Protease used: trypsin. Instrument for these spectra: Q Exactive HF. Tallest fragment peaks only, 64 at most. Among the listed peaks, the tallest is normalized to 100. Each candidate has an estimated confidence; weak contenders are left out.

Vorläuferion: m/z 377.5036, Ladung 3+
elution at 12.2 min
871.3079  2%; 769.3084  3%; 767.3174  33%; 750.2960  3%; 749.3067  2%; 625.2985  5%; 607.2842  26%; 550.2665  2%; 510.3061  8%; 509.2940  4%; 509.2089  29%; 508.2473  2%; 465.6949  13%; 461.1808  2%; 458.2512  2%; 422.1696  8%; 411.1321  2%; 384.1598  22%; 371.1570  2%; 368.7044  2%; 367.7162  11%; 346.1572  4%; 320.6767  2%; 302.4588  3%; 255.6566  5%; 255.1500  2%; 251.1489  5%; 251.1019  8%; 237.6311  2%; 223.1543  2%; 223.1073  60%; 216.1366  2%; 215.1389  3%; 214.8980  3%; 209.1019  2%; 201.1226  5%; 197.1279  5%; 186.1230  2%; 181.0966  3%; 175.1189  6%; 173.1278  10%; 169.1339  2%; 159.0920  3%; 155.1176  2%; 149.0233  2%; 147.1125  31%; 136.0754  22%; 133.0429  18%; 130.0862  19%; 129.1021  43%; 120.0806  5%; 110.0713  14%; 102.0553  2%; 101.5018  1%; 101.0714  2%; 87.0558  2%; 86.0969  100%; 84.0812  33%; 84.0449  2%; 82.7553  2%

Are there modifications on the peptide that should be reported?
Yes, as follows: carbamidomethylation on C4 and carbamidomethylation on C7.

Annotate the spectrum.
147.1125 (y1); 422.1696 (y3); 550.2665 (y4); 607.2842 (y5); 767.3174 (y6); 384.1598 (y6^2); 465.6949 (y7^2); 509.2089 (y8^2); 201.1226 (b2); 129.1021 (y1-H2O); 130.0862 (y1-NH3); 749.3067 (y6-H2O); 750.2960 (y6-NH3); 173.1278 (a2); 186.1230 (int GK); 223.1073 (int SY-CO); 251.1019 (int SY); 411.1321 (int SYC[+57.0215]); 461.1808 (int GKC[+57.0215]D); 84.0812 (K-NH3 immonium); 86.0969 (L/I immonium); 133.0429 (C(cam) immonium); 136.0754 (Y immonium)

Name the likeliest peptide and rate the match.
1. LSYC[+57.0215]GKC[+57.0215]DK (99%)

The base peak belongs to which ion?
m/z 86.0969: L/I immonium, the immonium ion of leucine or isoleucine.